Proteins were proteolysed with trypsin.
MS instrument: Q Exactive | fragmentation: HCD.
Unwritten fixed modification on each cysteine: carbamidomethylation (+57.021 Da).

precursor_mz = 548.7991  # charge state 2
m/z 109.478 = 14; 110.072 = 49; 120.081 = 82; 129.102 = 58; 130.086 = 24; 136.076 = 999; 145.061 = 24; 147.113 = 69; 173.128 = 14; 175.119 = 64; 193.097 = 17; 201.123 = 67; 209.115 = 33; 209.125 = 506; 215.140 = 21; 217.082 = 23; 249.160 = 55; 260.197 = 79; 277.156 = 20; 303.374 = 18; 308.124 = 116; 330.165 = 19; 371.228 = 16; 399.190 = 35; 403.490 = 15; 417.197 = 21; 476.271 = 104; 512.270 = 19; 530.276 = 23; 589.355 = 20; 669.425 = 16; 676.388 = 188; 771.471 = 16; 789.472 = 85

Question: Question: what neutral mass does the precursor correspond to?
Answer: 1095.584 Da. Working: subtract the proton mass 1.00728 from the m/z, then multiply by 2.

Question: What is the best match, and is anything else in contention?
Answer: SGYLSLSELK
Assignment confidence: 99%

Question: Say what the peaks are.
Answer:
129.10 → y1-H2O
130.09 → y1-NH3
136.08 → Y immonium
145.06 → b2
147.11 → y1
173.13 → internal LS-CO
201.12 → internal LS
217.08 → internal SE
249.16 → internal YL-CO
260.20 → y2
277.16 → internal YL
308.12 → b3
330.17 → internal LSE
371.23 → y3-H2O
417.20 → internal SLSE
476.27 → y4
589.36 → y5
676.39 → y6
789.47 → y7